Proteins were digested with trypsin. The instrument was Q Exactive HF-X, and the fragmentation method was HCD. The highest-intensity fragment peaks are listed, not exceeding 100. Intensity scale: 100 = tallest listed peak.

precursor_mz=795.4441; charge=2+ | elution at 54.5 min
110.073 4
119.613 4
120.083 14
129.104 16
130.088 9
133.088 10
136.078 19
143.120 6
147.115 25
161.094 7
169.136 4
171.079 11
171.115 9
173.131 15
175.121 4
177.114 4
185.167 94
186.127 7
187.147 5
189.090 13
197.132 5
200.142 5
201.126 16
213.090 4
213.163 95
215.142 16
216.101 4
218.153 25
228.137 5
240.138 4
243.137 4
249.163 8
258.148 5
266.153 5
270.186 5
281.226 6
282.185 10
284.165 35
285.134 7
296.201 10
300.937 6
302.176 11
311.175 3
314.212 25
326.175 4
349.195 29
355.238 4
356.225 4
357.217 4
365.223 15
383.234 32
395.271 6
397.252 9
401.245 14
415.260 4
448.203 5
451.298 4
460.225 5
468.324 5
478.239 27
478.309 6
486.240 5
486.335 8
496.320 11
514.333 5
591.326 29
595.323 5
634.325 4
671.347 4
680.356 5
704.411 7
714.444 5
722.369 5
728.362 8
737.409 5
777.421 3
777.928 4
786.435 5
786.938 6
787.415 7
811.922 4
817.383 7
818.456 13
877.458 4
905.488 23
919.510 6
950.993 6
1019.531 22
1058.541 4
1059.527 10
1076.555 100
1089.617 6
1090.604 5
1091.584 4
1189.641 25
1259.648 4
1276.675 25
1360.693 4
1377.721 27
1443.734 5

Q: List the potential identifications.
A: VLTSLGNSNILEMAK
Assignment confidence: 99%

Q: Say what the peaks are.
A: 147.115 y1, 218.153 y2, 349.195 y3, 478.239 y4, 591.326 y5, 704.411 y6, 818.456 y7, 905.488 y8, 1019.531 y9, 1076.555 y10, 1189.641 y11, 595.323 y11++, 1276.675 y12, 1377.721 y13, 213.163 b2, 314.212 b3, 401.245 b4, 514.333 b5, 129.104 y1-H2O, 130.088 y1-NH3, 200.142 y2-H2O, 201.126 y2-NH3, 460.225 y4-H2O, 1058.541 y10-H2O, 1059.527 y10-NH3, 1259.648 y12-NH3, 1360.693 y13-NH3, 680.356 y13-H2O++, 296.201 b3-H2O, 383.234 b4-H2O, 496.320 b5-H2O, 185.167 a2, 486.335 a5, 786.435 precursor-H2O++, 143.120 internal LG-CO, 161.094 internal TS-CO, 171.079 internal TS-H2O, 171.115 internal LG, 187.147 internal LT-CO, 189.090 internal TS, 197.132 internal LT-H2O, 215.142 internal LT, 228.137 internal NI, 240.138 internal SLG-H2O, 243.137 internal LE, 258.148 internal SLG, 284.165 internal LTS-H2O, 302.176 internal LTS, 356.225 internal ILE, 415.260 internal LTSL, 786.938 precursor-H2O++ isotope

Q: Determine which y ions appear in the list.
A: y1, y2, y3, y4, y5, y6, y7, y8, y9, y10, y11, y12 and y13.